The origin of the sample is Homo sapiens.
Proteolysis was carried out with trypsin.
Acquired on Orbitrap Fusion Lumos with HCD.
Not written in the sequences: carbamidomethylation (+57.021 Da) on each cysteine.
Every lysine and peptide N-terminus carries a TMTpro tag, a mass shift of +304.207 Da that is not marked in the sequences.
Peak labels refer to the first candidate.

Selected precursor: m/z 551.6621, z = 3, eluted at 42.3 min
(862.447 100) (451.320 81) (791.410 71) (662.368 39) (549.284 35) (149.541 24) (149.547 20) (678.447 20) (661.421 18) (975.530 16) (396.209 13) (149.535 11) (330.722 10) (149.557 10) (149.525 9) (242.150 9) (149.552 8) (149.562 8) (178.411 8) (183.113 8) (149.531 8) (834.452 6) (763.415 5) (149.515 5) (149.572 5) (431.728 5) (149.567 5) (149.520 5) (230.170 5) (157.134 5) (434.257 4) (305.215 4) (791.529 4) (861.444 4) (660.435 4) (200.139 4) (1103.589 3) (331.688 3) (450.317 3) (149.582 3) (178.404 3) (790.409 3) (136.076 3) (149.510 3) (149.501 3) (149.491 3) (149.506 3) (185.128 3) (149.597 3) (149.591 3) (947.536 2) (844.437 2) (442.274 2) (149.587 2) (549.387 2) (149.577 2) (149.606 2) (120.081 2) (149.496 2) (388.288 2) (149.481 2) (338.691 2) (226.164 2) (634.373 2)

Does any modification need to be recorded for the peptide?
No, none to report.

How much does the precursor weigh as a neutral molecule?
Mass (neutral) 1651.964 Da, computed as (m/z − 1.00728) × 3.

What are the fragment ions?
451.320 y1+ +K
226.164 y1++
678.447 y3+ +QV
791.529 y4+ +L
434.257 b1+ +E
549.284 b2+ +D
662.368 b3+ +L
791.410 b4+ +E
862.447 b5+ +A
975.530 b6+ +L
1103.589 b7+ +Q
660.435 y3-H2O+
661.421 y3-NH3+
844.437 b5-H2O+
634.373 a3+
763.415 a4+
834.452 a5+
947.536 a6+
157.134 int(AL-CO)
185.128 int(AL)
242.150 int(LQ)
305.215 whole tag

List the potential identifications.
EDLEALQVK (99%)

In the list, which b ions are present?
b1, b2, b3, b4, b5, b6 and b7.

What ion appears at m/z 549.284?
m/z: 549.284 | Ion: b2+ | Description: the first 2 residues (ED), charge 1+